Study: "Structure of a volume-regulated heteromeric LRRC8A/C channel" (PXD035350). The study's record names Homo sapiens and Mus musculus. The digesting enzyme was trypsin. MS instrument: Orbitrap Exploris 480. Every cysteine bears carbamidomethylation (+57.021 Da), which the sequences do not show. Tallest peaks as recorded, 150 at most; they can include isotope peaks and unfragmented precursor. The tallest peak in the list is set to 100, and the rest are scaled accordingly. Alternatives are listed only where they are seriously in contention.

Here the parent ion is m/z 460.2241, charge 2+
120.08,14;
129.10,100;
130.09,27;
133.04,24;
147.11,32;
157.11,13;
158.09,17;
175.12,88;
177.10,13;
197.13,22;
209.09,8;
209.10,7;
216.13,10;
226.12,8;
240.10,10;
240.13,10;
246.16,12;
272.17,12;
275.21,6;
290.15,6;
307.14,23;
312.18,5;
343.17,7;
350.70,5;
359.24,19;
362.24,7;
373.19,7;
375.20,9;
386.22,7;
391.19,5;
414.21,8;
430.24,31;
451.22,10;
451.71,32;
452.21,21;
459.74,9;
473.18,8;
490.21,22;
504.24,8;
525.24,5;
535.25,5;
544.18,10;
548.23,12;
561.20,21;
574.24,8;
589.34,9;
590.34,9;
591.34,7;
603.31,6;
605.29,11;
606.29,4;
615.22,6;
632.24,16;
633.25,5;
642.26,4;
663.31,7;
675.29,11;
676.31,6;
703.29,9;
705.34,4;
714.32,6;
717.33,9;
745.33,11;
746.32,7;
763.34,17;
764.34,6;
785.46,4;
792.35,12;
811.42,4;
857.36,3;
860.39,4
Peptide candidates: {"RCEDALR": "probable"}
Mods: only the fixed ones
Monoisotopic mass: 918.4341 Da
Precursor error: -0.5 ppm
Matched intensity: 36%
Bonds covered: 5 of 6
Precursor neutral mass: 918.434 Da
Order not fixed by the main ion series: E3-D4
Explained peaks:
m/z 133.04: imm C(cam)
m/z 157.11: y1-H2O
m/z 158.09: y1-NH3
m/z 175.12: y1
m/z 359.24: y3
m/z 451.22: parent-H2O²⁺
m/z 451.71: parent-NH3²⁺
m/z 452.21: parent-NH3²⁺ M+1
m/z 544.18: b4-NH3
m/z 561.20: b4
m/z 603.31: y5
m/z 615.22: b5-NH3
m/z 632.24: b5
m/z 633.25: b5 M+1
m/z 717.33: a6
m/z 745.33: b6
m/z 746.32: b6 M+1
m/z 763.34: y6
m/z 764.34: y6 M+1